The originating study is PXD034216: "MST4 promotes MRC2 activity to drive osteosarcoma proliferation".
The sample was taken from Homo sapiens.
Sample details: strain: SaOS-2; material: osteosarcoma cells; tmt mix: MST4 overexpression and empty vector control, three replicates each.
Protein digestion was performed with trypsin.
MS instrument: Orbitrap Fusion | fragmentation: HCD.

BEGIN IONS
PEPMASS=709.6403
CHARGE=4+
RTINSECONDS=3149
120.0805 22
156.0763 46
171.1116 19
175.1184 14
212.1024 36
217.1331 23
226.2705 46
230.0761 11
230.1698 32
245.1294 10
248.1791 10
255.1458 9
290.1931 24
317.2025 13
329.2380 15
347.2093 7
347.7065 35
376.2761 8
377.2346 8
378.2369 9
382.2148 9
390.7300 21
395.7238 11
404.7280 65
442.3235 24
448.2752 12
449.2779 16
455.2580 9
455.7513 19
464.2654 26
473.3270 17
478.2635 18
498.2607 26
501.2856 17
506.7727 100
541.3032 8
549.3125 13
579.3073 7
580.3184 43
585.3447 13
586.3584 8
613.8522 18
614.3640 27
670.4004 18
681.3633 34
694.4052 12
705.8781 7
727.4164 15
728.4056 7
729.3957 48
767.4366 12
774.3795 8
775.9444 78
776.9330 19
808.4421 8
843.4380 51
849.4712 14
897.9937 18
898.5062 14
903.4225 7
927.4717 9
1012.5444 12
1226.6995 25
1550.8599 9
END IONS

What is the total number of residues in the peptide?
22 residues long.

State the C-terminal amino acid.
That is arginine (R).

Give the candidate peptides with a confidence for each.
(tmt)-SPSLDNPTPFPNLGPSENPLK(tmt)R
Reliability: secure

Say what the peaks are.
{"175.1184": "y1", "248.1791": "y4³⁺", "585.3447": "y8²⁺", "1226.6995": "y9", "613.8522": "y9²⁺", "670.4004": "y10²⁺", "727.4164": "y11²⁺", "1550.8599": "y12", "775.9444": "y12²⁺", "849.4712": "y13²⁺", "897.9937": "y14²⁺", "317.2025": "b1", "501.2856": "b3", "614.3640": "b4", "729.3957": "b5", "843.4380": "b6", "767.4366": "y12-NH3²⁺", "120.0805": "Imm-F", "230.1698": "intact tag"}

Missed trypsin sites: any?
n = 1; after K21.